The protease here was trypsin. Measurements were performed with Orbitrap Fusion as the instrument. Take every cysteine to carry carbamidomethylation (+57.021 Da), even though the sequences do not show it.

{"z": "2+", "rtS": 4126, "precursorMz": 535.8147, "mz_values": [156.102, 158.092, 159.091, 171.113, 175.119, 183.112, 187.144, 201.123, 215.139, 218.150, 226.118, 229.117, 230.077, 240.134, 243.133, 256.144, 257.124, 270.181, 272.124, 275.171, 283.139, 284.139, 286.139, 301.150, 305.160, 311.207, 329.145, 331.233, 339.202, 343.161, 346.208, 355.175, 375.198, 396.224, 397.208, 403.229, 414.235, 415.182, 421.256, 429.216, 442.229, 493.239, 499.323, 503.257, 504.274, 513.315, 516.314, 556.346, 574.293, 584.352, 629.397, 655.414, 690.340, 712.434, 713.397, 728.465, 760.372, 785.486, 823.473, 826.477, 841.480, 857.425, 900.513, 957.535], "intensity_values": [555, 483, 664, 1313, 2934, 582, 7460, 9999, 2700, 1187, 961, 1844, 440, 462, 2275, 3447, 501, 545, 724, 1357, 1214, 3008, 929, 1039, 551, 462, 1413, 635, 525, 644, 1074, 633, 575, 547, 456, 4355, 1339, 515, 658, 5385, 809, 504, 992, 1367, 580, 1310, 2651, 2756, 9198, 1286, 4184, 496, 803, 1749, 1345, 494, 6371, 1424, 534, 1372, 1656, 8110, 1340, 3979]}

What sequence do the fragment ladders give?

Converting the precursor at m/z 535.8147 (2+) to neutral mass gives 1069.615 Da.

y series, read from the C-terminus, starting from water plus a proton (19.018):
y2 218.150: +199.132 = possibly A + K (order not shown)
y3 275.171: +57.021 = G
y4 346.208: +71.037 = A
y5 403.229: +57.021 = G
y6 516.314: +113.085 = L/I
y7 629.397: +113.083 = L/I
y8 728.465: +99.068 = V
y9 785.486: +57.021 = G
y10 900.513: +115.027 = D
y11 957.535: +57.022 = G
Final y -> MH+: 113.09 = L/I

Stepping through the b ions from the N-terminus, beginning from a proton (1.007):
b2 171.113: +170.106 = possibly A + V, or G + L/I (order not shown)
b3 286.139: +115.026 = D
b4 343.161: +57.022 = G
b5 442.229: +99.068 = V

These singly charged ions give only part of the sequence: LGDGVLLGAG<gap 199.132>. I and L are not distinguished.

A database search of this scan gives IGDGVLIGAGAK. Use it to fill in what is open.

199.132: AK, 199.132 by calculation
Calculated mass 1069.613 Da; observed 1069.615 Da.

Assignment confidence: 0.99
Peak identities: 171.113 is b2; 201.123 is y2-17; 218.150 is y2; 230.077 is internal GDG; 257.124 is internal GAGA; 270.181 is internal GVL; 272.124 is internal DGV; 275.171 is y3; 286.139 is b3; 329.145 is internal GDGV; 343.161 is b4; 346.208 is y4; 403.229 is y5; 414.235 is a5; 442.229 is b5; 516.314 is y6; 629.397 is y7; 728.465 is y8; 785.486 is y9; 900.513 is y10; 957.535 is y11
Likely also present: TIPWAQAER (2+, m/z 536.28): 175.119 is y1; 215.139 is b2; 375.198 is y3; 503.257 is y4; 574.293 is y5; 760.372 is y6; 857.425 is y7